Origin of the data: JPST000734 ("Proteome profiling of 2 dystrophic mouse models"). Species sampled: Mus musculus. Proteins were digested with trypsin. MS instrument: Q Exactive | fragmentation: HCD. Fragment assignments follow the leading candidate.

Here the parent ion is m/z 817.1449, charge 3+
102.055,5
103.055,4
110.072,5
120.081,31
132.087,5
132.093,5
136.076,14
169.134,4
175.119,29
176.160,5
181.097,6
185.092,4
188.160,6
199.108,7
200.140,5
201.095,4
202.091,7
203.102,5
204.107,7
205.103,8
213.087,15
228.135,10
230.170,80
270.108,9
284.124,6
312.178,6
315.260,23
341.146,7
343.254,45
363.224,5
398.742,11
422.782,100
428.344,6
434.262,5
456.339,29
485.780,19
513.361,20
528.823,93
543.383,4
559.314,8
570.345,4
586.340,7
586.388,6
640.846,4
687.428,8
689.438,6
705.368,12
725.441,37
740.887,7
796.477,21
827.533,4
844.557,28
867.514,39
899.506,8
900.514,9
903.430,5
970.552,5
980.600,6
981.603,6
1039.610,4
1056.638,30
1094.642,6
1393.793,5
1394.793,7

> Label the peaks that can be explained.
y1 175.12, internal PD-CO 185.09, internal IN-CO 200.14, internal PD 213.09, internal IN 228.14, whole tag 230.17, internal GPD 270.11, internal PDA 284.12, a1 315.26, internal GPDA 341.15, b1 343.25, y6²⁺ 422.78, a2 428.34, b2 456.34, b3 513.36, y8²⁺ 528.82, y9²⁺ 586.34, y3-NH3 586.39, b5 725.44, b6 796.48, y6-NH3 827.53, y6 844.56, b7 867.51, b8 980.60, b8 isotope 981.60, y8-NH3 1039.61, y8 1056.64, b9 1094.64, b12 1393.79, b12 isotope 1394.79

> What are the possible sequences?
- (+229.16)-LLGPDAAINLADPDGALAK(+229.16)R - near certain

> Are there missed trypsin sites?
1 missed: after K19.